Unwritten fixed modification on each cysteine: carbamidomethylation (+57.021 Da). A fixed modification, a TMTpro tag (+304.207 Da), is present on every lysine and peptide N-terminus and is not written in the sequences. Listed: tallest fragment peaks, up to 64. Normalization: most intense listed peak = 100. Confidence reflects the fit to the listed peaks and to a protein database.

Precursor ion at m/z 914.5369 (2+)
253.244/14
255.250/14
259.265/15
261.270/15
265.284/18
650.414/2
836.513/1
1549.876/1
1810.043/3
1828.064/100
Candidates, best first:
1) TSTGEVISVAQK (0.60)
Peaks accounted for: y3 650.41, y5 836.51, prec 1828.06

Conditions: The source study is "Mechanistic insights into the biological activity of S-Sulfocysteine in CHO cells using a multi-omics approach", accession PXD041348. The origin of the sample is Cricetulus griseus. Recorded for this sample: run type: fraction series; strain: CHO-K1 GS; material: cells; extract: tryptic peptides, high pH reversed-phase fraction; fraction: fraction 3. Digestion protease: trypsin. Acquisition instrument: timsTOF Pro.